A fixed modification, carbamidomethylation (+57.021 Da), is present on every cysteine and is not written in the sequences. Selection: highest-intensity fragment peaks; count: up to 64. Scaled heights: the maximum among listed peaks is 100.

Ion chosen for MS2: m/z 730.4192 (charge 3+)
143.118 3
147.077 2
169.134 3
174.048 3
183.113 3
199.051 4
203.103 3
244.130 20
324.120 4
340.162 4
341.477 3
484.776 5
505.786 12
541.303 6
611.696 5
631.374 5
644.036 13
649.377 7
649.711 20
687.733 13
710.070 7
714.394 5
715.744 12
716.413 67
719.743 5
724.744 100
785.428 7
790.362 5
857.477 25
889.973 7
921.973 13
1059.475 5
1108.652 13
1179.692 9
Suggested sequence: [-17.0265]-QVARYRPRAPIIAVTRNPQ, probability 0.90
Chemical formula: C97H161N33O25
Mass error: +0.7 ppm
Intensity explained: 44%
Backbone bonds with an ion: 6 of 18
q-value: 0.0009
Protein's organism: Mus musculus
Measured neutral mass: 2188.236 Da
Order not fixed by the main ion series: Q1-R8, P10-I12, V14-N17
Annotated peaks:
143.118 3 unassigned
147.077 2 y(1)+
169.134 3 unassigned
174.048 3 unassigned
183.113 3 a(2)+
199.051 4 unassigned
203.103 3 unassigned
244.130 20 y(2)+
324.120 4 unassigned
340.162 4 y(3)-H2O+
341.477 3 unassigned
484.776 5 unassigned
505.786 12 b(8)++
541.303 6 b(9)++
611.696 5 unassigned
631.374 5 unassigned
644.036 13 unassigned
649.377 7 unassigned
649.711 20 unassigned
687.733 13 unassigned
710.070 7 unassigned
714.394 5 y(6)+
715.744 12 unassigned
716.413 67 unassigned
719.743 5 unassigned
724.744 100 prec-NH3+++
785.428 7 y(7)+
790.362 5 unassigned
857.477 25 unassigned
889.973 7 unassigned
921.973 13 unassigned
1059.475 5 unassigned
1108.652 13 y(10)+
1179.692 9 y(11)+

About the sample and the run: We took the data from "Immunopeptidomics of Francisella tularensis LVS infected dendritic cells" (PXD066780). The peptides were analyzed without enzymatic digestion. What were the spectra measured on? Q Exactive.